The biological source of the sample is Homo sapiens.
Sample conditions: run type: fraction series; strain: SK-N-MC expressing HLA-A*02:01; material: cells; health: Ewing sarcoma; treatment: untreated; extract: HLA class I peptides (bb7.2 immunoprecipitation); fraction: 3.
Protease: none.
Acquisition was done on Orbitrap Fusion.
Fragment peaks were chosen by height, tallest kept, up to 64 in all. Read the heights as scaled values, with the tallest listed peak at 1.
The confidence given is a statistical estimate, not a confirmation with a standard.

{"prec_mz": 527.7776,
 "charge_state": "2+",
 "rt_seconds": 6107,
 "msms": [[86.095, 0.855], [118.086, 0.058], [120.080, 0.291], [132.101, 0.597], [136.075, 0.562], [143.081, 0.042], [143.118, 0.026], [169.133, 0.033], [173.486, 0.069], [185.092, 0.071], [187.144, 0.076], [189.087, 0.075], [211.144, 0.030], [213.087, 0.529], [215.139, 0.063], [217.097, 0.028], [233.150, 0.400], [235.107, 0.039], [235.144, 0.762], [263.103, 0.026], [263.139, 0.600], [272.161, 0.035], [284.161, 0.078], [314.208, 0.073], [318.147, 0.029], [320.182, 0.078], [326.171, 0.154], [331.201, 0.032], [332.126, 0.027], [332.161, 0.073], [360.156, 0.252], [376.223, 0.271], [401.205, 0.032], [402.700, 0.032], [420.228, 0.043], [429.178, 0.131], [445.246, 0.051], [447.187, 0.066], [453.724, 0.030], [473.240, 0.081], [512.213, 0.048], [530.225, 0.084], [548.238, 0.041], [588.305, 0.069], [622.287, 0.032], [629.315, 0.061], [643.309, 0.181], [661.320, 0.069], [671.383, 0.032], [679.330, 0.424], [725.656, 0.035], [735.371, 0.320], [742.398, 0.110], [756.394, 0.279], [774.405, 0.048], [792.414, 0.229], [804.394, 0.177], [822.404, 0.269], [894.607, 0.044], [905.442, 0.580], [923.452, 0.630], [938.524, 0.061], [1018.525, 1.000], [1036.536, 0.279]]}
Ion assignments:
- y1 +I, 132.101
- y2 +T, 233.150
- y3 +S, 320.182
- y6 +PDF, 679.330
- y7 +L, 792.414
- b2 +YV, 263.139
- b3 +L, 376.223
- b5 +PD, 588.305
- b6 +F, 735.371
- b7 +S, 822.404
- b8 +T, 923.452
- y2-H2O, 215.139
- y6-H2O, 661.320
- y7-H2O, 774.405
- b7-H2O, 804.394
- b8-H2O, 905.442
- a2, 235.144
- int PD-CO, 185.092
- int ST, 189.087
- int LP, 211.144
- int PD, 213.087
- int FS-H2O, 217.097
- int FS, 235.107
- int DF, 263.103
- int LPD, 326.171
- int PDF, 360.156
- int PDFS, 447.187
- int LPDF, 473.240
- int PDFST, 548.238
- immonium L/I, 86.095
- immonium F, 120.080
- immonium Y, 136.075
Assignment: YVLPDFSTI
Certainty: firm
Modifications: none
Elemental formula: C51H75N9O15
Precursor mass error: +2.3 ppm
Matched intensity: 73%
Bond coverage: 6 of 8
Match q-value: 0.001
Observed mass: 1053.541 Da